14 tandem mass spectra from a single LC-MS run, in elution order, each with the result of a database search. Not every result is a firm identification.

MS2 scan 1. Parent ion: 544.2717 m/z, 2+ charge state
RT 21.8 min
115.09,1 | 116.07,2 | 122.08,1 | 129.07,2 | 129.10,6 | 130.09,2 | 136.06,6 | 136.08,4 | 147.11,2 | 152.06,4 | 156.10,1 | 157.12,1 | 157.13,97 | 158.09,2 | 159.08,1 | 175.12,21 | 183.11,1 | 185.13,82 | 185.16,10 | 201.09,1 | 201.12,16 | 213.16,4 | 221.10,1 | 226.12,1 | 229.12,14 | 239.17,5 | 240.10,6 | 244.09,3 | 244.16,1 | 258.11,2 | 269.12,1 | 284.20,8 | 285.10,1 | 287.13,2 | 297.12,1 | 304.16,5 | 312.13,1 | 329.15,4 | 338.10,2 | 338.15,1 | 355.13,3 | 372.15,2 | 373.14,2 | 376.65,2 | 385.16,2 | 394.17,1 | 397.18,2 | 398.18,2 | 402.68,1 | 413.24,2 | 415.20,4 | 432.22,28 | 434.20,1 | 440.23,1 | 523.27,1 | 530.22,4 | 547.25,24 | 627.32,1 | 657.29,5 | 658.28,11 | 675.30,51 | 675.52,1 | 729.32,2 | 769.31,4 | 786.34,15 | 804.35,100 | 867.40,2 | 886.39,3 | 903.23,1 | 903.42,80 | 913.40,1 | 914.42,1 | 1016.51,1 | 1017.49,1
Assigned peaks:
175.12 → y1+ +R
304.16 → y2+ +E
432.22 → y3+ +Q
547.25 → y4+ +D
675.30 → y5+ +Q
804.35 → y6+ +E
903.42 → y7+ +V
185.13 → b2+ +AL
284.20 → b3+ +V
413.24 → b4+ +E
158.09 → y1-NH3+
287.13 → y2-NH3+
415.20 → y3-NH3+
530.22 → y4-NH3+
657.29 → y5-H2O+
658.28 → y5-NH3+
329.15 → y5-H2O++
786.34 → y6-H2O+
394.17 → y6-NH3++
886.39 → y7-NH3+
157.13 → a2+
185.16 → internal-LV-CO
201.12 → internal-VE-CO
213.16 → internal-LV
229.12 → internal-VE
240.10 → internal-EQ-H2O
244.09 → internal-QD
258.11 → internal-EQ
355.13 → internal-EQD-H2O
372.15 → internal-QDQ
373.14 → internal-EQD
Possible sequences:
- ALVEQDQER (very high, 99%)
Formula: C44H74N14O18 | Cleavages seen: 7 of 8

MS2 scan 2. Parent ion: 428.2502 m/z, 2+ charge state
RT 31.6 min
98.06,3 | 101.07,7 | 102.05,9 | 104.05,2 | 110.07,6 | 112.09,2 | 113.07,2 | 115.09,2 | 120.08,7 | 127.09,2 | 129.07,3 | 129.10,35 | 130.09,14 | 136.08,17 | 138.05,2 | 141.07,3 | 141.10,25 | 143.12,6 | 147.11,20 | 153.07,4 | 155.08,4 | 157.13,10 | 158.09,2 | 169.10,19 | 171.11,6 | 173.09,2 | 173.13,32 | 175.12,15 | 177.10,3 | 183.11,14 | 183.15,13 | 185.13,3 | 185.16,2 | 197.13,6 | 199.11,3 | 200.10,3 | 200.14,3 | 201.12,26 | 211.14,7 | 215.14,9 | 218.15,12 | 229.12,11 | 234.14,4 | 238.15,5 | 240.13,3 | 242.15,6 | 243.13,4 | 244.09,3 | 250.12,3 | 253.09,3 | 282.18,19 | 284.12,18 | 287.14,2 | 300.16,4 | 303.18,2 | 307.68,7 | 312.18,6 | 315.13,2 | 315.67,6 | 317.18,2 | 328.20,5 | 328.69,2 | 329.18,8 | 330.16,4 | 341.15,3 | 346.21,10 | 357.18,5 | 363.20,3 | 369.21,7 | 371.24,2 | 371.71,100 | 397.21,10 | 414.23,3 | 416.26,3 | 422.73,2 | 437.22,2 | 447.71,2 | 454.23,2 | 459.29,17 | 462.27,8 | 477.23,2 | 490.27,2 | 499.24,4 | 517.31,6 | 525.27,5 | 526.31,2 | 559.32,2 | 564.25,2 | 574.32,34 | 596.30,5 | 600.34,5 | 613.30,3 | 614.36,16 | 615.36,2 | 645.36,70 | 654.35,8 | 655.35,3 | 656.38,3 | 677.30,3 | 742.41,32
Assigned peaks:
147.11 → y1+ +K
218.15 → y2+ +A
346.21 → y3+ +Q
459.29 → y4+ +I
574.32 → y5+ +D
645.36 → y6+ +A
742.41 → y7+ +P
371.71 → y7++
211.14 → b2+ +LP
282.18 → b3+ +A
397.21 → b4+ +D
129.10 → y1-H2O+
130.09 → y1-NH3+
200.14 → y2-H2O+
201.12 → y2-NH3+
328.20 → y3-H2O+
329.18 → y3-NH3+
183.15 → a2+
369.21 → a4+
141.10 → internal-PA-CO
169.10 → internal-PA
200.10 → internal-QA
229.12 → internal-DI
242.15 → internal-IQ
284.12 → internal-PAD
300.16 → internal-ADI
357.18 → internal-DIQ
525.27 → internal-PADIQ
596.30 → internal-PADIQA
101.07 → immonium Q
Possible sequences:
- LPADIQAK (very high, 99%)
Formula: C38H66N10O12 | Cleavages seen: 7 of 7

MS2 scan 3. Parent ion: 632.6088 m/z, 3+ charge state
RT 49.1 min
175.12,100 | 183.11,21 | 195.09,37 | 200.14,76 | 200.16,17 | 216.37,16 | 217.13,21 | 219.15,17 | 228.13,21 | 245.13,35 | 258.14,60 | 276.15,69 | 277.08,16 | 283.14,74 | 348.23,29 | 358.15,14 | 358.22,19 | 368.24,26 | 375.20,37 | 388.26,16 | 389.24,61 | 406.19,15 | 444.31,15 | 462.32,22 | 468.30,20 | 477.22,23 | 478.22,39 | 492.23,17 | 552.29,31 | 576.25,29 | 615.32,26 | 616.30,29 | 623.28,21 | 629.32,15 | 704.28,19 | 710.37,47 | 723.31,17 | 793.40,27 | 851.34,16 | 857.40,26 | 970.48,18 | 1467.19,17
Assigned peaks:
276.15 → y2+ +EK
389.24 → y3+ +L
552.29 → y4+ +Y
710.37 → y6+ +GT
857.40 → y7+ +M(ox)
576.25 → b5+
851.34 → b7+ +M(ox)Q
258.14 → y2-H2O+
793.40 → y7-CH4SO+
283.14 → a2+
358.15 → internal-YGH
406.19 → internal-YLE
Possible sequences:
- FYGHAM(ox)QGMM(ox)GTYLEK (moderate, 75%)
- FYGHAM(ox)QGM(ox)MGTYLEK (very low, 10%)
Too few site-determining ions to place the modification firmly.

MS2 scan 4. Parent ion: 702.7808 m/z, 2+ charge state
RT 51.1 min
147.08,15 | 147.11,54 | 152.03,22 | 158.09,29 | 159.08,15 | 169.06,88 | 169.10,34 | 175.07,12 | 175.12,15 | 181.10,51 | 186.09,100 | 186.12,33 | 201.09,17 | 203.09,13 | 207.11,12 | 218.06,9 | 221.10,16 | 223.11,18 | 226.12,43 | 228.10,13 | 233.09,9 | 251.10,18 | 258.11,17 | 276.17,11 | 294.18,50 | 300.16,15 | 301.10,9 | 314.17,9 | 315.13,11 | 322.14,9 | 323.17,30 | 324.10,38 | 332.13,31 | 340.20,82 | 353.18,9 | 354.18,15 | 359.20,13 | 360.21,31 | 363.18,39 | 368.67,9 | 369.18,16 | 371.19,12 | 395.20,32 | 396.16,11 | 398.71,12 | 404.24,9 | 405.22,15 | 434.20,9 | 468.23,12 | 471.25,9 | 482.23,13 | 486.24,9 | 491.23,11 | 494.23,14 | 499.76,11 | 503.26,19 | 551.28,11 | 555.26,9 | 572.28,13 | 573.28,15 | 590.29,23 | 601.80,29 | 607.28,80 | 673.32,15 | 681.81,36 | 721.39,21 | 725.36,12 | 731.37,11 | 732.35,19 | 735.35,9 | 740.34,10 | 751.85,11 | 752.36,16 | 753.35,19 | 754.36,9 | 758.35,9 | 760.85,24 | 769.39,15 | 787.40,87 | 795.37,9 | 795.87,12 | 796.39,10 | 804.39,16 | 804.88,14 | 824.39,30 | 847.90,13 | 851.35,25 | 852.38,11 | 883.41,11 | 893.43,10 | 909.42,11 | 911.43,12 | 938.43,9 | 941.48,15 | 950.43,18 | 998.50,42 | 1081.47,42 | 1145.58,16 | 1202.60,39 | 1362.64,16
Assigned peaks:
175.12 → y1+ +R
395.20 → y3+ +GY
607.28 → y5+ +PD
851.35 → y7+ +ED
950.43 → y8+ +V
1081.47 → y9+ +M
324.10 → b2+ +YC(cam)
158.09 → y1-NH3+
Possible sequences:
- YC(cam)MVEDPDGYR (high, 90%)
Formula: C59H85N15O21S2 | Cleavages seen: 6 of 10

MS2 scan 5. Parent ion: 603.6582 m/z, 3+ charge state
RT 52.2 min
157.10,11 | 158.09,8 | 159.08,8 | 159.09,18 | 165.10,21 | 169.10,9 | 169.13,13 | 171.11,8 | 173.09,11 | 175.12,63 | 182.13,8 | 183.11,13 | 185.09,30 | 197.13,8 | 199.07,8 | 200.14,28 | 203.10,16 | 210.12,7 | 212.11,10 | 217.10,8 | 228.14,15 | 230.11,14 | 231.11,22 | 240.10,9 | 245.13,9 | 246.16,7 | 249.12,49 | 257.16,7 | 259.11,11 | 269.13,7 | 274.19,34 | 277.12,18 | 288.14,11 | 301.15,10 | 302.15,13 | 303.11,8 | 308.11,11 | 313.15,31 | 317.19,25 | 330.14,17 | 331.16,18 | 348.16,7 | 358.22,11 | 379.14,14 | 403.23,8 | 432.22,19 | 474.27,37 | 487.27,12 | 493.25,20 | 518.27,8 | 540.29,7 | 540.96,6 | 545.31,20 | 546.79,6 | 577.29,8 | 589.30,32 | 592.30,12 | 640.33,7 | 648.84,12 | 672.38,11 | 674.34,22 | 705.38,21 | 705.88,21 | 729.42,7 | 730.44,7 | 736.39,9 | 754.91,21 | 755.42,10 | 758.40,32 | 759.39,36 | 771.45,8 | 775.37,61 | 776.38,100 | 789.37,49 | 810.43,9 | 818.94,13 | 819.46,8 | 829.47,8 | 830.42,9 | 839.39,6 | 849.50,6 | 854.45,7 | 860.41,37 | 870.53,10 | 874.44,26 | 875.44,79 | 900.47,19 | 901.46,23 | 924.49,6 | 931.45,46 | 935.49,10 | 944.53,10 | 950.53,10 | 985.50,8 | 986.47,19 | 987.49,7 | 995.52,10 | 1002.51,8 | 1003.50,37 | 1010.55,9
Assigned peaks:
175.12 → y1+ +R
874.44 → y7+
592.30 → y10++ +THA
648.84 → y11++ +L
705.38 → y12++ +L
754.91 → y13++ +V
818.94 → y14++ +Q
854.45 → y15++ +A
173.09 → b2+ +TA
301.15 → b3+ +Q
158.09 → y1-NH3+
640.33 → y11-NH3++
810.43 → y14-NH3++
705.88 → y12++ iso1
Possible sequences:
- TAQVLLTHADLADRER (high, 90%)
Formula: C76H129N25O26 | Cleavages seen: 8 of 15
Looks chimeric with: EFAADEIDAAR (2+), giving y2+ 246.16, b2+ 277.12, y3+ 317.19, b3+ 348.16, y4+ 432.22, y5+ 545.31, y7+ 789.37, y8+ 860.41, y9+ 931.45

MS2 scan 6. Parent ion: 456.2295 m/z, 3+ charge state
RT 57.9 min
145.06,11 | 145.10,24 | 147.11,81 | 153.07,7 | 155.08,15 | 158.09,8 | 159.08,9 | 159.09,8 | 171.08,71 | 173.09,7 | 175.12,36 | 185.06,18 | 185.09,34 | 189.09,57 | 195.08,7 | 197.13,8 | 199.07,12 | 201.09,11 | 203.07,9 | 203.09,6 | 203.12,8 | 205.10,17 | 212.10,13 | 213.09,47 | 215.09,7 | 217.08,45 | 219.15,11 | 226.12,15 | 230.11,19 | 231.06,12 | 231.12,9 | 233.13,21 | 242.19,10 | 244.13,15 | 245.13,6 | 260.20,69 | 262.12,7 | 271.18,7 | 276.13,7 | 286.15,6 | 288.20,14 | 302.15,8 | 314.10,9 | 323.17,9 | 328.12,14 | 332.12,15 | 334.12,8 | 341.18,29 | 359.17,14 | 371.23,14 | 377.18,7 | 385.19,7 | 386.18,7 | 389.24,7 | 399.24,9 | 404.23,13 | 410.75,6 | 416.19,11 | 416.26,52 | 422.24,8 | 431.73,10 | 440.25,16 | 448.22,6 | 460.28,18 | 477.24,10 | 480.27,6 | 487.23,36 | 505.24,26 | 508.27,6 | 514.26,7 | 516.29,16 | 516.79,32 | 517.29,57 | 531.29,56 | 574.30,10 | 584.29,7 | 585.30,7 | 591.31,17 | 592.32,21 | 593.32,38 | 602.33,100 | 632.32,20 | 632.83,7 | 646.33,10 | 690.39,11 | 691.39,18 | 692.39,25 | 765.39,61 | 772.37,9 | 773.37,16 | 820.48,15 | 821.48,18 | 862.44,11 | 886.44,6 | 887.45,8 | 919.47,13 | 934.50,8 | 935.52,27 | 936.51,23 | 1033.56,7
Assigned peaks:
175.12 → y1+ +R
288.20 → y2+ +I
416.26 → y3+ +Q
531.29 → y4+ +D
602.33 → y5+ +A
765.39 → y6+ +Y
862.44 → y7+ +P
431.73 → y7++
919.47 → y8+ +G
205.10 → b2+ +FG
276.13 → b3+ +A
377.18 → b4+ +T
448.22 → b5+ +A
505.24 → b6+ +G
158.09 → y1-NH3+
271.18 → y2-NH3+
399.24 → y3-NH3+
514.26 → y4-NH3+
585.30 → y5-NH3+
359.17 → b4-H2O+
487.23 → b6-H2O+
584.29 → b7-H2O+
477.24 → a6+
212.10 → internal-GAT-H2O
226.12 → internal-AGP
230.11 → internal-GAT
244.13 → internal-ATA
Possible sequences:
- FGATAGPYADQIR (very high, 99%)
Formula: C61H91N17O19 | Cleavages seen: 11 of 12

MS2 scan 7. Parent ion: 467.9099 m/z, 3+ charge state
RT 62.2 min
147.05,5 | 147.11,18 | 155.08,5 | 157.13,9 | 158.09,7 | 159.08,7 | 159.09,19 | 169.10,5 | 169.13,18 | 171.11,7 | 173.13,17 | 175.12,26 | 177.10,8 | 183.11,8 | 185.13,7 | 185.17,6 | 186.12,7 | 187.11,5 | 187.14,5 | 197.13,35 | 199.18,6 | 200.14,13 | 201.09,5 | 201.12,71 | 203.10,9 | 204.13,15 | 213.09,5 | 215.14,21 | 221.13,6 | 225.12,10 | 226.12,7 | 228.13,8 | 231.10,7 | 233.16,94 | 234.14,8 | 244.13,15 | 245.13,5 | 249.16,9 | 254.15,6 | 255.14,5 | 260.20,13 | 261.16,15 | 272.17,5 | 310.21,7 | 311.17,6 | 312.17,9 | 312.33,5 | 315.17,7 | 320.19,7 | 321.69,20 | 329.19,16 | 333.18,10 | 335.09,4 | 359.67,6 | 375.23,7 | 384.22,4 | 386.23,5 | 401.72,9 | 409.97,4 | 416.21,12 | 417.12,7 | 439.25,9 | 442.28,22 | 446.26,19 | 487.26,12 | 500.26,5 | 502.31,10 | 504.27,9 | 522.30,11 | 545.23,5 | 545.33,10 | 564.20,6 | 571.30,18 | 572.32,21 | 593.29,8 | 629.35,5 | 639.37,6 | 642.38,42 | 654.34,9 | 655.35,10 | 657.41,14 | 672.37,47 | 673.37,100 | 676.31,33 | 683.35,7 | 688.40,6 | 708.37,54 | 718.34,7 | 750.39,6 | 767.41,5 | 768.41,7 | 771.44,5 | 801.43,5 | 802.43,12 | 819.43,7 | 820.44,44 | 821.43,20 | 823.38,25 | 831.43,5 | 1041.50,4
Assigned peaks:
175.12 → y1+ +R
500.26 → y4+ +THS
718.34 → y6+ +M(ox)A
359.67 → y6++
416.21 → y7++ +L
571.30 → b6+
831.43 → b8+ +LM(ox)
158.09 → y1-NH3+
245.13 → y2-NH3+
767.41 → y7-CH4SO+
225.12 → b2-H2O+
215.14 → a2+
Possible sequences:
- ELGASILM(ox)ATHSR (high, 90%)
Formula: C58H100N18O20S | Cleavages seen: 5 of 12

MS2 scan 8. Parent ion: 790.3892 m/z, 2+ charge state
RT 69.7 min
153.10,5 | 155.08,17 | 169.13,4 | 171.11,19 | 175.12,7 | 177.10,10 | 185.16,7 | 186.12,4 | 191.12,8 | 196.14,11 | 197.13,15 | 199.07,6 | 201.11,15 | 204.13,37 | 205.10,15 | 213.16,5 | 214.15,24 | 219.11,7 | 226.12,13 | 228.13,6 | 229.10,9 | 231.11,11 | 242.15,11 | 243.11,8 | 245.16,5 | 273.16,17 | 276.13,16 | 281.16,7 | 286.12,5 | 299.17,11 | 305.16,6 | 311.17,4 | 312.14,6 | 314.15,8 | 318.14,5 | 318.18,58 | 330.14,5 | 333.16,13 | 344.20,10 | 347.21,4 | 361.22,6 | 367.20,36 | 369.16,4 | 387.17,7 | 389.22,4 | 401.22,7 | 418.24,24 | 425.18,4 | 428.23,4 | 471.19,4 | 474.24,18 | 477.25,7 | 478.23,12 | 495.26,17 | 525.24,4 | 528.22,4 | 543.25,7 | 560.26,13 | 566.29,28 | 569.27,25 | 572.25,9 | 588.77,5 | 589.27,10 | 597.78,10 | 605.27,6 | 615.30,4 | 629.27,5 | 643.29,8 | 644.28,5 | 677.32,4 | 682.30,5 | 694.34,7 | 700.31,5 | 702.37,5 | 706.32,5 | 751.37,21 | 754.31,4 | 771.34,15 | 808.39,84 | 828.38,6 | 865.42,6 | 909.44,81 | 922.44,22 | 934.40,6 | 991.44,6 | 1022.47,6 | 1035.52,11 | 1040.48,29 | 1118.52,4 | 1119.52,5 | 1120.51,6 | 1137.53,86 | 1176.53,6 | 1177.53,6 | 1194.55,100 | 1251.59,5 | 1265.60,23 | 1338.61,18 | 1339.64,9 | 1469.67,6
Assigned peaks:
175.12 → y1+ +R
474.24 → y4+ +GNQ
589.27 → y5+ +D
865.42 → y7+ +YL
922.44 → y8+ +G
1035.52 → y9+ +L
1251.59 → y11+ +SE
242.15 → b2+ +QI
311.17 → b3-H2O+
214.15 → a2+
Possible sequences:
- QISSELGYLDGNQR (high, 90%)
Formula: C66H106N20O25 | Cleavages seen: 8 of 13

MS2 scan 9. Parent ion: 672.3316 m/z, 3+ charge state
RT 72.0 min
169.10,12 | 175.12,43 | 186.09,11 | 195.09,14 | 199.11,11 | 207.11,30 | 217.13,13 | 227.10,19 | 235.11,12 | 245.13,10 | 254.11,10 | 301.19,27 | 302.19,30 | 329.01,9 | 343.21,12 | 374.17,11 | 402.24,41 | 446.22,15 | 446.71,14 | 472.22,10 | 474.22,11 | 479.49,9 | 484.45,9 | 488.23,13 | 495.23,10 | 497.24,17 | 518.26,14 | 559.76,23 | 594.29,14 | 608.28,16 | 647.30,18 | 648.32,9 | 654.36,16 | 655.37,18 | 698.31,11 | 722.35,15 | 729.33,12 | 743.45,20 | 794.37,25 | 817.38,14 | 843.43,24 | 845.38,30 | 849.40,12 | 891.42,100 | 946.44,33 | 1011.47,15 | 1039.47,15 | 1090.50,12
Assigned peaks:
175.12 → y1+ +R
518.26 → y4+ +VED
647.30 → y5+ +E
794.37 → y6+ +F
891.42 → y7+ +P
446.22 → y7++
594.29 → b6+
722.35 → b7+ +Q
1011.47 → b10+ +STT
446.71 → b9-H2O++
497.24 → b10-H2O++
374.17 → internal-PFE
Possible sequences:
- GLHSQAQSTTLPFEVEDR (high, 90%)
Formula: C86H135N25O31 | Cleavages seen: 8 of 17

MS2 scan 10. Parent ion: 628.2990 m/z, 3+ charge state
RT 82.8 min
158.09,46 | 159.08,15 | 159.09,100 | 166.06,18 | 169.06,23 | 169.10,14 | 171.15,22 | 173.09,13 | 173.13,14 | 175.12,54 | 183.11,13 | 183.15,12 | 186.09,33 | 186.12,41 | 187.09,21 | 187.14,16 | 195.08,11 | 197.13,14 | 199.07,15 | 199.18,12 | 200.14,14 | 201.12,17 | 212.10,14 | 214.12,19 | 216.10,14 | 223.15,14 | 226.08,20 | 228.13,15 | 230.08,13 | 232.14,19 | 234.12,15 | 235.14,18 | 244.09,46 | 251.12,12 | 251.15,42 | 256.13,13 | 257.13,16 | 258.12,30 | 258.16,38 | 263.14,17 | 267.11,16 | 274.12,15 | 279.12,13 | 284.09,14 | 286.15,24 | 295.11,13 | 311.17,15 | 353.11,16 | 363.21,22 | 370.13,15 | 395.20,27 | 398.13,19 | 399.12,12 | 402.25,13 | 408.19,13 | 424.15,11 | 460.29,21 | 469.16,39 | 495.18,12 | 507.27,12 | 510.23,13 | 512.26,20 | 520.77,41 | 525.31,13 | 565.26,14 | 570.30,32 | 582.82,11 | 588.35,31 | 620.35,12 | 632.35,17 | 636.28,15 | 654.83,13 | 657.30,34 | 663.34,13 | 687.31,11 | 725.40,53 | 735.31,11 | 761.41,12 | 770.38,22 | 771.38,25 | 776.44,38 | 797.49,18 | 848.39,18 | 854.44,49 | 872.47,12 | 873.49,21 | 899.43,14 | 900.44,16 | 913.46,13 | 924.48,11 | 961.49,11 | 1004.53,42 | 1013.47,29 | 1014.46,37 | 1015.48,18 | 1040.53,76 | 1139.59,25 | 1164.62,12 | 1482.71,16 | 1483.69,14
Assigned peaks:
175.12 → y1+ +R
460.29 → y4+ +ALT
588.35 → y5+ +Q
725.40 → y6+ +H
363.21 → y6++
854.44 → y7+ +E
1040.53 → y8+ +W
520.77 → y8++
1139.59 → y9+ +V
570.30 → y9++
663.34 → y10++ +W
158.09 → y1-NH3+
186.12 → y3-H2O++
512.26 → y8-NH3++
654.83 → y10-NH3++
169.06 → b2-H2O+
284.09 → b3-H2O+
398.13 → b4-H2O+
399.12 → b4-NH3+
469.16 → b5-H2O+
159.08 → a2+
257.13 → internal-NAA
159.09 → immonium W
Possible sequences:
- EGDNAAWVWEHQALTR (very high, 99%)
Formula: C83H119N25O26 | Cleavages seen: 8 of 15

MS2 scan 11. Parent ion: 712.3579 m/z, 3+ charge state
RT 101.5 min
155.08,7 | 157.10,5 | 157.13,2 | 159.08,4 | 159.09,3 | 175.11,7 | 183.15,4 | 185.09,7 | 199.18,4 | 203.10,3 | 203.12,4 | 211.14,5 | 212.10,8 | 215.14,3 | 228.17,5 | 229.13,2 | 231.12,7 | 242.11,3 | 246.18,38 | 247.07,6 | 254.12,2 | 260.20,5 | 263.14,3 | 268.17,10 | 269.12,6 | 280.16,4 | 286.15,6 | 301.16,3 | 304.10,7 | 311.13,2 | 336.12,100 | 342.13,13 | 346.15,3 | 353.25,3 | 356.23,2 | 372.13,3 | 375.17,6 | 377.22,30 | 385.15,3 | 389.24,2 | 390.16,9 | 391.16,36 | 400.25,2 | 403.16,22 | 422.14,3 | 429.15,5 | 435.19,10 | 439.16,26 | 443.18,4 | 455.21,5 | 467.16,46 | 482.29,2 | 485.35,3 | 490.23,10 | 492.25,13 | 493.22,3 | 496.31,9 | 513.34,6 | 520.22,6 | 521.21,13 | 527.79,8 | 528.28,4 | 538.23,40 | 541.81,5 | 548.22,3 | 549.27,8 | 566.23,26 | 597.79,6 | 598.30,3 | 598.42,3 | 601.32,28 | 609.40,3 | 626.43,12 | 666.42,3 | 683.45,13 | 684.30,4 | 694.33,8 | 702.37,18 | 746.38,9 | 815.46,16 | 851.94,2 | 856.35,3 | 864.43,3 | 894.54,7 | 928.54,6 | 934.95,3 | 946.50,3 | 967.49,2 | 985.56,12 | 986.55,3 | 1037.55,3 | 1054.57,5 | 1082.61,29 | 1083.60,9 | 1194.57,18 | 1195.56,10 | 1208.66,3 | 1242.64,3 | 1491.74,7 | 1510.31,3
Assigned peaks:
684.30 → y4+
856.35 → y6+ +GD
549.27 → y8++ +LK
1194.57 → y9+ +P
597.79 → y9++
1491.74 → y12+ +PSI
746.38 → y12++
203.10 → b2+ +TT
391.16 → y5-H2O++
185.09 → b2-H2O+
242.11 → b3-H2O+
175.11 → a2+
159.09 → immonium W
Possible sequences:
- TTGSSPLPSIPLKGDYC(cam)WR (high, 90%)
Formula: C95H147N25O29S | Cleavages seen: 6 of 18

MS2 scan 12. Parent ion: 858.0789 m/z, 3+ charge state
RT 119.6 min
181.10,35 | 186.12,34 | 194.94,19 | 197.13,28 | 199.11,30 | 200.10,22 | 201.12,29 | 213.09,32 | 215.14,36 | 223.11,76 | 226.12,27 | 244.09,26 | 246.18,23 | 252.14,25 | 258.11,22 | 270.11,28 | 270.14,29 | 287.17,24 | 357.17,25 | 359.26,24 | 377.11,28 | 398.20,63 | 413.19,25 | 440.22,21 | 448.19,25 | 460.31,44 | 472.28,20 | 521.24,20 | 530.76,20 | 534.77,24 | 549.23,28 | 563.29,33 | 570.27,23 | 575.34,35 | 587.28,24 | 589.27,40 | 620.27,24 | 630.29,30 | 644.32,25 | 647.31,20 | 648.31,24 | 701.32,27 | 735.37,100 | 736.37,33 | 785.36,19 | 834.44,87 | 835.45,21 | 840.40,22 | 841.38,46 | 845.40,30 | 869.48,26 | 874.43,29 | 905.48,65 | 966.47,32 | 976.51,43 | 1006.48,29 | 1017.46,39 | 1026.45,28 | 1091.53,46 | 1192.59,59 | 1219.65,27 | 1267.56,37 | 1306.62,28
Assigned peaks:
246.18 → y2+ +VK
359.26 → y3+ +L
460.31 → y4+ +T
575.34 → y5+ +D
735.37 → y6+ +C(cam)
834.44 → y7+ +V
905.48 → y8+ +A
976.51 → y9+ +A
1091.53 → y10+ +D
1192.59 → y11+ +T
1267.56 → b13+
630.29 → b6-H2O+
701.32 → b7-H2O+
1006.48 → b10-H2O+
223.11 → a2+
244.09 → internal-AGD
258.11 → internal-DAA
270.14 → internal-PTA
357.17 → internal-AGDL
377.11 → internal-C(cam)DT
398.20 → internal-PTAQ
Possible sequences:
- SYPTAQATGFAGDLTDAAVC(cam)DTLVK (high, 90%)
Formula: C111H174N28O40S | Cleavages seen: 11 of 24

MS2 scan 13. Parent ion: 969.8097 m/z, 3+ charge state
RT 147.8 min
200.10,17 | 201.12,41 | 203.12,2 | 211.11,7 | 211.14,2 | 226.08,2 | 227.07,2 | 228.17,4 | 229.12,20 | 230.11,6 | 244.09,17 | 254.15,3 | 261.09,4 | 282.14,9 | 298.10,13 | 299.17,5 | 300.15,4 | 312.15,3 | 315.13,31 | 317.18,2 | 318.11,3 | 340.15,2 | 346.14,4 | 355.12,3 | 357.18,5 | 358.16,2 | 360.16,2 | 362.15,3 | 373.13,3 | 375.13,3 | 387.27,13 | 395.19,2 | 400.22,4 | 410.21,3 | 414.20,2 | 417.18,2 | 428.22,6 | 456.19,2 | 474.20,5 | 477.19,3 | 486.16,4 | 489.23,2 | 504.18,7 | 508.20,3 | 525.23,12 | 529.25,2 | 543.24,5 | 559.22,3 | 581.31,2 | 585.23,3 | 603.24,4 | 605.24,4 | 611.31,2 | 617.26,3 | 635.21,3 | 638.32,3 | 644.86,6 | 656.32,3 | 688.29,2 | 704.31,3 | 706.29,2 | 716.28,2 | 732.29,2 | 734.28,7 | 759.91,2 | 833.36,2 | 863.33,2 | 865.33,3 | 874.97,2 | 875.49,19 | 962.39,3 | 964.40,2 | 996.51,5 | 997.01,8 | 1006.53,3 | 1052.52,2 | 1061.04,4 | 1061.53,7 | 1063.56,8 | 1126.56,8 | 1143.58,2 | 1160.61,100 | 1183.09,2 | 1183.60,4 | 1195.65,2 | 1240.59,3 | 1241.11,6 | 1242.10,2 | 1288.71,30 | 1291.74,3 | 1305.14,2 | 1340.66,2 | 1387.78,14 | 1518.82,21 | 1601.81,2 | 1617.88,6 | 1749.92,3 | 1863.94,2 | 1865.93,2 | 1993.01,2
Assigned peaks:
387.27 → y3+ +IVR
875.49 → y7+
1006.53 → y8+ +M
1063.56 → y9+ +G
1160.61 → y10+ +P
1288.71 → y11+ +K
644.86 → y11++
1387.78 → y12+ +V
1518.82 → y13+ +M
759.91 → y13++
1617.88 → y14+ +V
874.97 → y15++ +M
1863.94 → y16+ +D
996.51 → y18++ +GA
1061.04 → y19++ +E
1126.56 → y20++ +M
1183.09 → y21++ +I
1240.59 → y22++ +D
229.12 → b2+ +EV
300.15 → b3+ +A
428.22 → b4+ +Q
543.24 → b5+ +D
656.32 → b6+ +I
1143.58 → y10-NH3+
1052.52 → y19-NH3++
211.11 → b2-H2O+
282.14 → b3-H2O+
525.23 → b5-H2O+
638.32 → b6-H2O+
201.12 → a2+
400.22 → a4+
200.10 → internal-AQ
228.17 → internal-VK
244.09 → internal-QD
261.09 → internal-ME
299.17 → internal-VAQ
315.13 → internal-AQD
346.14 → internal-DMV
357.18 → internal-QDI
360.16 → internal-DIM
362.15 → internal-MVM
373.13 → internal-EGAD
375.13 → internal-GADM
417.18 → internal-ADMV
477.19 → internal-DMVM
997.01 → y18++ iso1
1183.60 → y21++ iso1
Possible sequences:
- EVAQDIMEGADMVMVKPGMPYLDIVR (very high, 99%)
Formula: C126H207N31O39S4 | Cleavages seen: 18 of 25

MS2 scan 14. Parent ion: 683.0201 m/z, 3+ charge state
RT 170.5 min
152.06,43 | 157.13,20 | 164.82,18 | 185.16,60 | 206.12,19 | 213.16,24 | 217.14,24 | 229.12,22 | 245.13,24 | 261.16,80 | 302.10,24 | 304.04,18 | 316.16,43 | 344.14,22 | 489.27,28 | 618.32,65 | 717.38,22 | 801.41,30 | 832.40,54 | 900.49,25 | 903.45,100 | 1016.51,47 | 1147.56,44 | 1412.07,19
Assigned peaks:
261.16 → y3+ +GGK
489.27 → y5+ +LD
717.38 → y7+ +DL
832.40 → y8+ +D
903.45 → y9+ +A
1016.51 → y10+ +L
1147.56 → y11+ +M
213.16 → b2+ +LV
801.41 → b8+
900.49 → b9+ +V
185.16 → a2+
217.14 → internal-PF-CO
229.12 → internal-DL
245.13 → internal-PF
302.10 → internal-ADD
316.16 → internal-PFA
344.14 → internal-DDL
Possible sequences:
- LVGDTPFAVMLADDLLDGGK (high, 90%)
Formula: C91H147N21O30S | Cleavages seen: 9 of 19

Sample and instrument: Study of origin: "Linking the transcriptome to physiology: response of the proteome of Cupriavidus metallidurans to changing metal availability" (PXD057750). Species: Cupriavidus metallidurans CH34. Recorded for this sample: medium: Tris-buffered mineral salt medium with sodium gluconate. The peptides result from digestion with trypsin. MS/MS on Orbitrap Exploris 480, fragmentation by HCD.